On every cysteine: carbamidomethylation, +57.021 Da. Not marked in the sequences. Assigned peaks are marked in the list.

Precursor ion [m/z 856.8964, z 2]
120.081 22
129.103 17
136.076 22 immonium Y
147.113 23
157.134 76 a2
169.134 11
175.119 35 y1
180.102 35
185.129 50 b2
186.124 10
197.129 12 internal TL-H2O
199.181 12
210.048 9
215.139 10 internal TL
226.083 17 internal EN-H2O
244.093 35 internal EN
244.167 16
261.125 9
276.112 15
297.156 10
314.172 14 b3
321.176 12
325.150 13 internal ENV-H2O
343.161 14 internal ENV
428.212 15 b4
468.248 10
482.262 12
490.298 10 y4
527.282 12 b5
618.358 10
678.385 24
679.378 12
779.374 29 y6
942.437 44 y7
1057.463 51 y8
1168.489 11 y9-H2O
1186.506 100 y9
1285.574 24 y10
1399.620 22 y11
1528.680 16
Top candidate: AIENVEDYCQ[Deamidated]TLTR [high]
Formula: C71H113N19O28S | Monoisotopic mass: 1711.7723 Da | Explained intensity: 68% | Bonds covered: 9 of 13 | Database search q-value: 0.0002 | From protein: Disks large homolog 1 (dlg-1, G5ECY0) | Position in protein: 12-25 | Protein's organism: Caenorhabditis elegans | Neutral mass: 1711.778 Da | Order not shown by the fragments: A1-I2, C9-Q10, T11-T13

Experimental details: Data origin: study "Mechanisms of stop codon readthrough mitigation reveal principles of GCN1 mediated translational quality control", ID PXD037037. Organisms in this study: Caenorhabditis elegans and Homo sapiens. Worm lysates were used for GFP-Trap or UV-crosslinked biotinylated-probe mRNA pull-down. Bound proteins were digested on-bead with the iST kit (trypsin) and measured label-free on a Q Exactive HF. Digestion: trypsin. Mass spectrometer: Q Exactive HF. Fragmentation method: HCD.